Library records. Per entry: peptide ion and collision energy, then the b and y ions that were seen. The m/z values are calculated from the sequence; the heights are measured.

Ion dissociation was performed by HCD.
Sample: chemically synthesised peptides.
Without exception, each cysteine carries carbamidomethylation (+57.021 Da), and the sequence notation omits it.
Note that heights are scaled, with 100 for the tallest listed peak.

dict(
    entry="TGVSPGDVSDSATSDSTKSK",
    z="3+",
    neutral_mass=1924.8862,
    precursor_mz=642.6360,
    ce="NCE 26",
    mzs=[159.08,234.14,258.14,345.18,427.22,550.32,607.28,656.82,665.35,714.33,742.84,752.38,791.37,834.88,853.43,884.42,912.93,924.46,1011.50,1213.55],
    intensities=[10,1,16,15,1,2,2,2,1,1,7,3,100,93,4,11,7,1,2,3],
    assignment=["b_2","y_2","b_3","b_4","y_8++","y_5","y_12++","y_13++","y_6","y_14++","y_15++","y_7","y_16++","y_17++","y_8","y_18++","y_19++","y_9","y_10","y_12"]
)

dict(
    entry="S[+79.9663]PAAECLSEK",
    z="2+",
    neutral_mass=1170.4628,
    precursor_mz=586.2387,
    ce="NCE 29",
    mzs=[147.11,265.06,276.16,336.10,363.19,407.13,476.27,502.74,636.30,765.34,836.38,907.42,1004.47],
    intensities=[8,6,3,10,8,2,3,27,12,21,100,21,3],
    assignment=["y_1","b_2","y_2","b_3","y_3","b_4","y_4","y_9++","y_5","y_6","y_7","y_8","y_9"]
)

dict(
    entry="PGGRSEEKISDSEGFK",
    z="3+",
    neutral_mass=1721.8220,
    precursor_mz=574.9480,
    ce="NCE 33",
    mzs=[147.11,155.08,294.18,351.20,421.21,441.71,455.24,477.75,480.25,505.76,521.27,567.28,570.28,578.78,584.28,622.30,682.30,713.32,715.33,769.34,784.88,841.42,882.42,954.50],
    intensities=[48,8,8,14,30,5,8,48,5,6,10,24,7,16,33,6,16,60,8,100,6,42,37,5],
    assignment=["y_1","b_2","y_2","y_3","b_8++","y_8++","b_5","b_9++","y_4","y_9++","b_10++","y_5","y_10++","b_11++","b_6","b_12++","y_6","b_7","b_14++","y_7","y_14++","b_8","y_8","b_9"]
)

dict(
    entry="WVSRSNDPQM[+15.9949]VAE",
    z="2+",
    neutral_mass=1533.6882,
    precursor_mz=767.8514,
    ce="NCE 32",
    mzs=[148.06,219.10,286.15,423.20,465.20,471.73,529.29,535.75,609.27,616.32,658.81,690.31,694.32,730.36,845.39,942.44,1070.50,1217.54,1249.55,1316.61,1348.62],
    intensities=[12,16,11,5,5,7,5,51,80,1,8,7,3,10,100,7,30,15,9,3,1],
    assignment=["y_1","y_2","b_2","b_7++","y_4","b_8++","b_4","b_9++","b_10++","b_5","b_11++","y_6","b_12++","b_6","b_7","b_8","b_9","b_10","y_11","b_11","y_12"]
)

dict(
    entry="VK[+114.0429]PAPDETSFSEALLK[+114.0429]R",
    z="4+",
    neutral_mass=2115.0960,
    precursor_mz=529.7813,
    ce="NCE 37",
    mzs=[175.12,255.66,265.67,304.18,322.22,342.21,361.70,417.26,465.77,510.30,530.34,539.31,643.42,714.46,722.38,843.50,851.43,930.54,952.47,1039.51,1077.61,1164.64,1265.68],
    intensities=[27,2,3,2,5,31,2,45,3,40,100,3,57,64,9,32,9,59,2,1,9,7,2],
    assignment=["y_1","b_4++","y_3++","b_5++","y_4++","b_2","b_6++","y_2","y_7++","b_4","y_3","y_8++","y_4","y_5","b_6","y_6","b_7","y_7","b_8","b_9","y_8","y_9","y_10"]
)

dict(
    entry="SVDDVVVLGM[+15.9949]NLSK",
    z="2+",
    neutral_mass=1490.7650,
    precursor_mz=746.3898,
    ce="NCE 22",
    mzs=[147.11,187.11,234.14,302.13,347.23,417.16,461.27,516.23,608.31,615.30,653.34,665.33,714.37,778.41,827.45,877.48,884.47,976.55,1031.51,1075.62,1190.64,1258.63,1305.67,1345.67],
    intensities=[6,11,15,8,3,19,5,34,10,28,2,100,23,59,14,64,2,62,1,6,4,6,10,2],
    assignment=["y_1","b_2","y_2","b_3","y_3","b_4","y_4","b_5","y_5","b_6","y_12++","y_6","b_7","y_7","b_8","y_8","b_9","y_9","b_10","y_10","y_11","b_12","y_12","b_13"]
)

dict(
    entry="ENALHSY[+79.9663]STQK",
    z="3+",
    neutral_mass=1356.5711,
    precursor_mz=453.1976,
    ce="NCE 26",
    mzs=[147.11,232.13,244.09,275.17,376.22,397.16,448.17,463.25,465.69,522.23,557.75,614.77,706.28,793.31,930.37],
    intensities=[9,2,2,4,8,11,3,31,100,41,74,19,8,21,4],
    assignment=["y_1","y_4++","b_2","y_2","y_3","y_6++","b_7++","y_4","y_7++","y_8++","y_9++","y_10++","y_5","y_6","y_7"]
)

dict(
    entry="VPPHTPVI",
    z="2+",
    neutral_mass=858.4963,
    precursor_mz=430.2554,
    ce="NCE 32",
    mzs=[132.10,197.13,231.17,315.17,328.22,380.72,429.27,431.24,532.29,566.33,629.34,663.38,728.41,760.44],
    intensities=[100,81,13,42,32,13,26,8,48,8,75,43,18,66],
    assignment=["y_1","b_2","y_2","b_6++","y_3","y_7++","y_4","b_4","b_5","y_5","b_6","y_6","b_7","y_7"]
)

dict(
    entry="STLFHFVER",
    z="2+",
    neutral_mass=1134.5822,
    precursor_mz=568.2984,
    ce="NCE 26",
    mzs=[175.12,189.09,302.17,344.18,403.23,417.72,474.26,524.78,550.30,586.30,687.36,834.43,947.51],
    intensities=[17,25,25,42,17,58,75,25,83,17,100,75,25],
    assignment=["y_1","b_2","b_3","y_5++","y_3","y_6++","y_7++","y_8++","y_4","b_5","y_5","y_6","y_7"]
)

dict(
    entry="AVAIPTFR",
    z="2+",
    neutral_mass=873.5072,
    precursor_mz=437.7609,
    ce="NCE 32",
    mzs=[171.11,175.12,242.15,260.65,322.19,423.24,520.29,633.37,704.41],
    intensities=[49,25,42,11,4,5,100,11,74],
    assignment=["b_2","y_1","b_3","y_4++","y_2","y_3","y_4","y_5","y_6"]
)

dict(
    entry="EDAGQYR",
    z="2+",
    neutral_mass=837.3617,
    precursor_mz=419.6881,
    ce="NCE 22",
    mzs=[175.12,245.08,262.13,297.65,316.11,338.18,355.17,466.24,523.26,594.30,709.33],
    intensities=[30,15,6,39,2,96,7,38,100,61,12],
    assignment=["y_1","b_2","y_4++","y_5++","b_3","y_2","y_6++","y_3","y_4","y_5","y_6"]
)